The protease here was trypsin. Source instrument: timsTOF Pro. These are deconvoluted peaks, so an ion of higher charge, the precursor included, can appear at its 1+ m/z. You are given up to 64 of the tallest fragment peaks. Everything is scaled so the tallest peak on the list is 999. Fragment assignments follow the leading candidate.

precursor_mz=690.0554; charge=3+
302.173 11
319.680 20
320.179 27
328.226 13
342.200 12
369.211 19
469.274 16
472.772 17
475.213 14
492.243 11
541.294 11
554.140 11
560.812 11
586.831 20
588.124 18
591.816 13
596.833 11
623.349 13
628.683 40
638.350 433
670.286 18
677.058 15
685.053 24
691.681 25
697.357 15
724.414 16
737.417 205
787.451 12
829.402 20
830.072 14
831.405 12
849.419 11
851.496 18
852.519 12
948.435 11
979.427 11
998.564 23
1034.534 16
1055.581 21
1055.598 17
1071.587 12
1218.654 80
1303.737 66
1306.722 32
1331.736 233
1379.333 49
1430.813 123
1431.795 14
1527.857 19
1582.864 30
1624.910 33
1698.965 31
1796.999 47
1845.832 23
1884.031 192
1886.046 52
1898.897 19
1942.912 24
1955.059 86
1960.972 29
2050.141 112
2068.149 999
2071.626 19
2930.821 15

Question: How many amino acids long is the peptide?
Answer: The peptide is 18 residues long.

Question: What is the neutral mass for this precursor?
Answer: First m/z − 1.00728, then × 3: 2067.144 Da.

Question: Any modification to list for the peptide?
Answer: Yep: hydroxyisobutyrylation on K4.

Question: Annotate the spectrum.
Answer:
  541.294 y5
  638.350 y6
  319.680 y6^2
  737.417 y7
  369.211 y7^2
  1306.722 y12
  1582.864 y14
  1796.999 y15
  1884.031 y16
  628.683 y16^3
  1955.059 y17
  998.564 b8
  1055.581 b9
  1218.654 b10
  1331.736 b11
  1430.813 b12
  1527.857 b13
  1624.910 b14
  1303.737 a11
  2068.149 p
  302.173 int(SK[+86.0368])
  492.243 int(PPAPE)

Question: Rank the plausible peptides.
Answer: LASK[+86.0368]YLHVGYIVPPAPEK
Probability: 0.90